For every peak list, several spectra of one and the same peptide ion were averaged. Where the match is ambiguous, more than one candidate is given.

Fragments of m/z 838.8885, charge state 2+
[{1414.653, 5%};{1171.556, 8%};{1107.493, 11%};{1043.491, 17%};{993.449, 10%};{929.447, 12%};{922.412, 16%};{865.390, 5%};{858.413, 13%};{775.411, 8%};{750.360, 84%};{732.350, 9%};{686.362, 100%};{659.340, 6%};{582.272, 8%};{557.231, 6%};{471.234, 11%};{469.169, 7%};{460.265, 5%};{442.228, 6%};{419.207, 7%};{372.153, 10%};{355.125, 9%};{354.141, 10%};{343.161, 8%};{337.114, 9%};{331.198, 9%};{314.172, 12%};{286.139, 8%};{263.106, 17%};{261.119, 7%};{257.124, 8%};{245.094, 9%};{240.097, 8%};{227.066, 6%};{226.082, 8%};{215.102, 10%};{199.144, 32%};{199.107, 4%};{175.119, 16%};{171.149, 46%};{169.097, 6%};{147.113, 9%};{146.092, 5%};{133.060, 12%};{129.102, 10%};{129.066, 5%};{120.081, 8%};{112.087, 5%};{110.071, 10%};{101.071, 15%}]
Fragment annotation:
y(2) +PM(ox) 263.106
y(3) +R 419.207
y(4) +Y 582.272
y(6) +PA 750.360
y(7) +D 865.390
y(8) +G 922.412
y(9) +A 993.449
y(10) +N 1107.493
b(2) +VV 199.144
b(3) +D 314.172
b(4) +Q 442.228
b(13) 1414.653
y(2)-CH4SO 199.107
y(2)-H2O 245.094
y(6)-CH4SO 686.362
y(8)-CH4SO 858.413
y(9)-CH4SO 929.447
y(10)-CH4SO 1043.491
y(11)-CH4SO 1171.556
a(2) 171.149
int(VDQ) 343.161
int(DQQ) 372.153
Imm-Q 101.071
Imm-R-NH3 112.087
Rank 1: VVDQQNAGDPAYRPM(ox)
Confidence: 0.99
Theoretical neutral mass: 1675.7624 Da; Matched intensity: 67%; Cleavages seen: 11 of 14; From protein: Malate synthase G (glcB, P37330); Position in protein: 666-680; Organism: Escherichia coli

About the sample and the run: Biological source: Escherichia coli. Ion dissociation was performed by HCD.